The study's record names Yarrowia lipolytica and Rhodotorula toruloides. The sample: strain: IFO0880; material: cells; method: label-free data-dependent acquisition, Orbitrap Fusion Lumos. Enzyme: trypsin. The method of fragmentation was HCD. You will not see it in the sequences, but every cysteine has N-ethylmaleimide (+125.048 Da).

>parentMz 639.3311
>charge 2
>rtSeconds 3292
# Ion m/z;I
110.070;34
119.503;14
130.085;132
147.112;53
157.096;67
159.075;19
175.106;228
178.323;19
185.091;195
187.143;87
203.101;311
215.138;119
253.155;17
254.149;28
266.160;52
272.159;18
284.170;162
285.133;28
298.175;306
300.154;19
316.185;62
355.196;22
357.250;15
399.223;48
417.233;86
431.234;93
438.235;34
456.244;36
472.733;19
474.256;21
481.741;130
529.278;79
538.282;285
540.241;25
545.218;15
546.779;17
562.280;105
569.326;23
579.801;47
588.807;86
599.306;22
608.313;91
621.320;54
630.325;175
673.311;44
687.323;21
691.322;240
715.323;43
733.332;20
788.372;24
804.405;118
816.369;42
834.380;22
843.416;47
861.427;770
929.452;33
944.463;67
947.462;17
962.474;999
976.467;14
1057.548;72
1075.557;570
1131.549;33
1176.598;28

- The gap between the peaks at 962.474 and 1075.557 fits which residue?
  The spacing of 113.083 matches leucine or isoleucine (L/I), whose residue mass is 113.084.

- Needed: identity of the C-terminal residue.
  K, lysine.

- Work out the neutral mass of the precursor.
  In daltons, 1276.648, from (m/z − 1.00728) × 2.

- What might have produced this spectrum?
  TTLTGIEMFHK, 0.99

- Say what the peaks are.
  110.070 H immonium, 130.085 y1-NH3, 147.112 y1, 159.075 internal-TG, 175.106 a2, 185.091 b2-H2O, 187.143 internal-TL-CO, 203.101 b2, 215.138 internal-TL, 254.149 internal-LTG-H2O, 266.160 y2-H2O, 272.159 internal-LTG, 284.170 y2, 285.133 internal-FH, 298.175 b3-H2O, 300.154 internal-GIE, 316.185 b3, 399.223 b4-H2O, 417.233 b4, 456.244 b5-H2O, 472.733 y8-H2O++, 474.256 b5, 481.741 y8++, 529.278 y9-H2O++, 538.282 y9++, 545.218 internal-EMFH, 562.280 y4, 569.326 b6-H2O, 579.801 y10-H2O++, 588.807 y10++, 630.325 prec-H2O++, 673.311 y5-H2O, 691.322 y5, 804.405 y6, 843.416 y7-H2O, 861.427 y7, 944.463 y8-H2O, 962.474 y8, 1057.548 y9-H2O, 1075.557 y9, 1131.549 b10, 1176.598 y10

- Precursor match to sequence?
  Theory gives m/z 639.3316; the error is then -0.7 ppm.

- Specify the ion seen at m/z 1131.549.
  At m/z 1131.549 the ion is b10, which denotes the first 10 residues (TTLTGIEMFH), charge 1+.